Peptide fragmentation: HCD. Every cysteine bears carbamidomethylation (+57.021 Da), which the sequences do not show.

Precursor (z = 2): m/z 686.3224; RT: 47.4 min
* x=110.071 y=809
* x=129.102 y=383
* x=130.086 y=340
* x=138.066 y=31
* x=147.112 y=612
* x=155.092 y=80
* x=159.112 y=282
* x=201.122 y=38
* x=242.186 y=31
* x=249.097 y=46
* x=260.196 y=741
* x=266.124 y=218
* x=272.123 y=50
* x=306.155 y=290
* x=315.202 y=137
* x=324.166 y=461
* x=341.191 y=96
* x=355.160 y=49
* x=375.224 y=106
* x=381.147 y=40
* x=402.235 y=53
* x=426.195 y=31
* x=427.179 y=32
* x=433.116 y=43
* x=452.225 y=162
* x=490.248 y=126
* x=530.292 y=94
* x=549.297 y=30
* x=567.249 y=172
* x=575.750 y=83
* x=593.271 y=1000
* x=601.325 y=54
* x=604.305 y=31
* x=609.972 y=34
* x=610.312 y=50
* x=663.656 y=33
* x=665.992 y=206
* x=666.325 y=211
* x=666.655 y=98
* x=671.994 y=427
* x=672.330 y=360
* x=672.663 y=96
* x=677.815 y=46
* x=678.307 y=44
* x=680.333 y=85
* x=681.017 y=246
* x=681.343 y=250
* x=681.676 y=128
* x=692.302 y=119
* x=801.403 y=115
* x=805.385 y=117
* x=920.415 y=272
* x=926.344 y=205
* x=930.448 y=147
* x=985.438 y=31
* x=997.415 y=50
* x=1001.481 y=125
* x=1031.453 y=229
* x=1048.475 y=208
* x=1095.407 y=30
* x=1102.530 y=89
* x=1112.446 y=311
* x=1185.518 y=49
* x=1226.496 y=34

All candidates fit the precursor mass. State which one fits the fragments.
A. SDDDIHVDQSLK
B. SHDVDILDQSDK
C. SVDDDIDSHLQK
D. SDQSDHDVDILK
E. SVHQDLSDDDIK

E. Counting the matched b and y ions gives 4 for A, 1 for B, 3 for C, 3 for D and 15 for E.

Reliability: confident, 99%
Interpreted peaks: 110.071: imm(H); 129.102: y(1)-H2O; 130.086: y(1)-NH3; 147.112: y(1); 159.112: a(2); 201.122: int LS; 242.186: y(2)-H2O; 260.196: y(2); 266.124: int HQ; 306.155: b(3)-H2O; 324.166: b(3); 375.224: y(3); 381.147: int HQD; 433.116: int SDDD; 452.225: b(4); 490.248: y(4); 567.249: b(5); 593.271: y(10)^2; 680.333: b(6); 692.302: y(6); 805.385: y(7); 920.415: y(8); 997.415: b(9); 1031.453: y(9)-NH3; 1048.475: y(9); 1095.407: b(10)-NH3; 1112.446: b(10)